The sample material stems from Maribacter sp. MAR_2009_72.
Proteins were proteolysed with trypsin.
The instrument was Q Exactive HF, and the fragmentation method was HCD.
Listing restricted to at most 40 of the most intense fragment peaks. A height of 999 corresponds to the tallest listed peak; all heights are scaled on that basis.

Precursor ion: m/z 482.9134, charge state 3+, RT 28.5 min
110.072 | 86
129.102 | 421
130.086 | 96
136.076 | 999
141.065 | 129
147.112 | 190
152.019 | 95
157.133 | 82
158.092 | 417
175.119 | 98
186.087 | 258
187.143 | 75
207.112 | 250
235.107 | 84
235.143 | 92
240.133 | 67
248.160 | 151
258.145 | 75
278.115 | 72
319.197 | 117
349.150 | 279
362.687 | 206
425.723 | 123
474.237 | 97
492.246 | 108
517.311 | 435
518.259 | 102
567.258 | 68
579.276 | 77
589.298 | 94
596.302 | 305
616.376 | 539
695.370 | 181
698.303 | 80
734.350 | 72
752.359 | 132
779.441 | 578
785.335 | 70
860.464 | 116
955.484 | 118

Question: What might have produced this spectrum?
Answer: AYKEPYVNYATK, 99%

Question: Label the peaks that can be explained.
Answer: 129.102: y1-H2O, 130.086: y1-NH3, 136.076: imm(Y), 147.112: y1, 207.112: a2, 235.107: b2, 240.133: int. KE-H2O, 248.160: y2, 258.145: int. KE, 278.115: int. NY, 319.197: y3, 474.237: b4-H2O, 492.246: b4, 518.259: int. YKEP, 579.276: y5-NH3, 589.298: b5, 596.302: y5, 695.370: y6, 734.350: b6-H2O, 752.359: b6, 955.484: y8
Likely interfering peptide: NAYVTIQR/2 at m/z 482.76, with 175.119: y1, 186.087: b2, 349.150: b3, 517.311: y4, 616.376: y5, 779.441: y6